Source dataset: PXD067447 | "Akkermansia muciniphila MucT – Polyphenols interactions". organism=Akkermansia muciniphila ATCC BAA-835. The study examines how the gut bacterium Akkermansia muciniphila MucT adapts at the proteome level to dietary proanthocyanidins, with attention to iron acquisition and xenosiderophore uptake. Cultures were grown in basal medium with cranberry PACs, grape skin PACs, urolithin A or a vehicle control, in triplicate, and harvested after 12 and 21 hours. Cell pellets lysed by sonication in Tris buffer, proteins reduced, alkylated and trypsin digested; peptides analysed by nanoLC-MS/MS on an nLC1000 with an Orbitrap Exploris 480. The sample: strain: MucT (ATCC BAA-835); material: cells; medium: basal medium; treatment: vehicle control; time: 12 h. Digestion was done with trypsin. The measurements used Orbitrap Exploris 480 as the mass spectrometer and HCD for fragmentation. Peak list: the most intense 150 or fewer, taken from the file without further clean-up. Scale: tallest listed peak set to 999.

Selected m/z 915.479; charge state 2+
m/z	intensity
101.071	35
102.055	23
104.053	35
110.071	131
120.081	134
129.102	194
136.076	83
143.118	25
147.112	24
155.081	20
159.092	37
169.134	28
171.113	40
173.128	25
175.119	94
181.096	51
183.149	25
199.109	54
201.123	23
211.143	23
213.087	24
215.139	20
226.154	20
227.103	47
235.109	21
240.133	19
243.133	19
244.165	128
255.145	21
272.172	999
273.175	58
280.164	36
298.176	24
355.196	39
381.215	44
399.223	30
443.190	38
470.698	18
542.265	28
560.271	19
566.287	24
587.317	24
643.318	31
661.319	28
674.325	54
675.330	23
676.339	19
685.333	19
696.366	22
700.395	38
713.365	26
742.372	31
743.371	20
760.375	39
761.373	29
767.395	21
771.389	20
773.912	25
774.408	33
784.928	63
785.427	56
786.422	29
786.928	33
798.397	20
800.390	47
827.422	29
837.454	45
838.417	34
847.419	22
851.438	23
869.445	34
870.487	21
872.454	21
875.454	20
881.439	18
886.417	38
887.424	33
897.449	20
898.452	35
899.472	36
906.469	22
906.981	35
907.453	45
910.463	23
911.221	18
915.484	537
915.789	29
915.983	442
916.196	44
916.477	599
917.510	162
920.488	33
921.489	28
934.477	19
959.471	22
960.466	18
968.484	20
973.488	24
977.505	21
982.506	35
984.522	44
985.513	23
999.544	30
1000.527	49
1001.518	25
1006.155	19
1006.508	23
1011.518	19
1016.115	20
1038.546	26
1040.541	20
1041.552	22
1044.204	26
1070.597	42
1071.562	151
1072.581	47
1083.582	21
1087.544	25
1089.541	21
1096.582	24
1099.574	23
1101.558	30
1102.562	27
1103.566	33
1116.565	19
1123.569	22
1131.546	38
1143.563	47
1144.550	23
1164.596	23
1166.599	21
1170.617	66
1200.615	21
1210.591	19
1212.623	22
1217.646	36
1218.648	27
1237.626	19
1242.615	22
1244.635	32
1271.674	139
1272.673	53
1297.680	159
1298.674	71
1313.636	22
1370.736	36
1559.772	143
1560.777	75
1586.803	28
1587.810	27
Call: [-17.0265]-QFPEKFAEWAKQLPK
Posterior probability: 0.90
Elemental formula: C89H128N20O22
Matched intensity: 31%
Bonds covered: 5 of 14
From protein: Non-specific serine/threonine protein kinase (Amuc_1769, B2UMN1)
Residues: 539-553
Taxon: Akkermansia muciniphila
Measured neutral mass: 1828.943 Da
Order not fixed by the main ion series: Q1-K5, E8-L13
What each peak is:
- 101.071: imm(Q)
- 102.055: imm(E)
- 120.081: imm(F)
- 129.102: y1-H2O
- 147.112: y1
- 159.092: imm(W)
- 226.154: y2-H2O
- 244.165: y2
- 760.375: b6
- 761.373: b6 iso1
- 851.438: y14-NH3++
- 906.469: precursor-H2O++
- 906.981: precursor-NH3++
- 915.484: precursor++
- 915.983: precursor++ iso1
- 916.477: precursor++ iso2
- 999.544: y8
- 1070.597: y9
- 1200.615: y10-NH3
- 1217.646: y10
- 1218.648: y10 iso1
- 1586.803: b13
- 1587.810: b13 iso1
Looks chimeric with: FDPTVTVSFHLTVDPR (2+), giving y1 175.119, y2 272.172, b5 560.271, y5 587.317, b6 661.319, y6 700.395, y7 837.454, b8 847.419, y8 984.522, y9 1071.562, b10 1131.546, y10 1170.617, b11 1244.635, y11 1271.674, y12 1370.736, b14 1559.772